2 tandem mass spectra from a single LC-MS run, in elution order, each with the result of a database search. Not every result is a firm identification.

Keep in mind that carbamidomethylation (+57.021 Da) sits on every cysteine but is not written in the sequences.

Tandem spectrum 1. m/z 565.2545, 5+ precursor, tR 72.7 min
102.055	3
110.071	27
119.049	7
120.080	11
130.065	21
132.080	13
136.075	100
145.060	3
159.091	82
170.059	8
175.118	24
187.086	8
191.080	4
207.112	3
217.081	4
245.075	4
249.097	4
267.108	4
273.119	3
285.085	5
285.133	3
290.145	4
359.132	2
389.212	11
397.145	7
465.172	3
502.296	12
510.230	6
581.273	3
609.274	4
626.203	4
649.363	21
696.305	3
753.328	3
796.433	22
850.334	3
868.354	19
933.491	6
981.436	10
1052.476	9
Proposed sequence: DGWLHSGDIAYWDEDEHFFIVDR
Posterior probability: 50%
Other contenders: DGWLHSGDLAYWDEDEHFFIVDR (50%)
What each peak is (top candidate): imm(E) (102.055) | imm(H) (110.071) | imm(F) (120.080) | imm(Y) (136.075) | a2 (145.060) | imm(W) (159.091) | y1 (175.118) | int(DE-CO) (217.081) | int(DE) (245.075) | int(EH-H2O) (249.097) | int(EH) (267.108) | y2-NH3 (273.119) | int(HF) (285.133) | y2 (290.145) | b3 (359.132) | y3 (389.212) | int(HSGD) (397.145) | int(YWD) (465.172) | y4 (502.296) | b5 (609.274) | y5 (649.363) | b6 (696.305) | b7 (753.328) | y6 (796.433) | b8 (868.354) | y7 (933.491) | b9 (981.436) | b10 (1052.476)

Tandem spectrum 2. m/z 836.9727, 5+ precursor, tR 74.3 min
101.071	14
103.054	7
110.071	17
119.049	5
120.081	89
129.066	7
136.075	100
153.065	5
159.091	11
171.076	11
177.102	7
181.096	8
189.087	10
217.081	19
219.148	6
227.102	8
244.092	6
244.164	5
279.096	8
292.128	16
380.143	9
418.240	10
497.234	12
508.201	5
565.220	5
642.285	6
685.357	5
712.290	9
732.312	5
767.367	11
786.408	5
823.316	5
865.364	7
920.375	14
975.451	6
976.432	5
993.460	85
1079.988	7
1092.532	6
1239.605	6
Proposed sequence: TDYQGFQSM[Oxidation]YTFVTSHLPPGFNEYDFVPESFDRDK
Posterior probability: 90%
Bond coverage: 11 of 34; Residues whose order the peaks leave open: T1-D2, Q7-L17, P18-D25, P28-E29, S30-D32, R33-K35
What each peak is: imm(Q) (101.071) | imm(H) (110.071) | imm(F) (120.081) | imm(Y) (136.075) | a2 (189.087) | b2 (217.081) | int(PE) (227.102) | int(NE) (244.092) | int(DY) (279.096) | int(YQ) (292.128) | b3 (380.143) | y3 (418.240) | y8²⁺ (497.234) | b4 (508.201) | b5 (565.220) | int(PPGFNE) (642.285) | b6 (712.290) | y6 (767.367) | b7-NH3 (823.316) | y8-H2O (975.451) | y8-NH3 (976.432) | y8 (993.460) | y18²⁺ (1079.988) | y9 (1092.532) | y10 (1239.605)

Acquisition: The enzyme used for digestion was trypsin. Mass spectrometer: Q Exactive. Fragmentation method: HCD.